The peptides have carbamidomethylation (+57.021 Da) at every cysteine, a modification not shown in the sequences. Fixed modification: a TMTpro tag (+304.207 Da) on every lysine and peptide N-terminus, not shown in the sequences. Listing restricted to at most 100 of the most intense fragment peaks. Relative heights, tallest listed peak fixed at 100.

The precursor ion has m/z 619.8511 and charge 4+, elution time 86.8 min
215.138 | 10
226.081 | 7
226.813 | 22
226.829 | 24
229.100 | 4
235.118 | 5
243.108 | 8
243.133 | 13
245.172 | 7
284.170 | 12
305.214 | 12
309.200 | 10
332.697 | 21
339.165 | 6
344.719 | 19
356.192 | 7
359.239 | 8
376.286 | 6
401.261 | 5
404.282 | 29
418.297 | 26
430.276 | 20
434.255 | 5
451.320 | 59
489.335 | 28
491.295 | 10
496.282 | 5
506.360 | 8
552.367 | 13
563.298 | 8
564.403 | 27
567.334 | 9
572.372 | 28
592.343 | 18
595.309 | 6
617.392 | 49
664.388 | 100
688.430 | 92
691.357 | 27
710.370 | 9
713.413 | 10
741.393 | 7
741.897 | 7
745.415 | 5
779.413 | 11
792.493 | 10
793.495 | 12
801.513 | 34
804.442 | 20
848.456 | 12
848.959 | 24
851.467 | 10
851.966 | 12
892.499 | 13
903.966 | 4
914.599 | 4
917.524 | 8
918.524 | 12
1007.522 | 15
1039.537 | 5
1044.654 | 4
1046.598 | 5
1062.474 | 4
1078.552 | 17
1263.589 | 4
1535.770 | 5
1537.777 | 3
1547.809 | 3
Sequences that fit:
- IAQAIIELNQADLDPHALAR (prob. 99%)
PTMs: only the fixed ones; Precursor error: -0.7 ppm; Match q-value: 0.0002; Observed mass: 2475.375 Da
Peak annotations: int. IE-CO at 215.138, int. PH at 235.118, int. NQ at 243.108, int. IE at 243.133, y5++ at 284.170, whole tag at 305.214, y6++ at 332.697, int. LNQ at 356.192, y3 at 359.239, b1 at 418.297, y4 at 430.276, b2 at 489.335, y5 at 567.334, b3 at 617.392, y6 at 664.388, b4 at 688.430, y7 at 779.413, b5 at 801.513, y8 at 892.499, b6 at 914.599, y9 at 1007.522, y10 at 1078.552

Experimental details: The peptides result from digestion with trypsin. Source instrument: Orbitrap Fusion Lumos.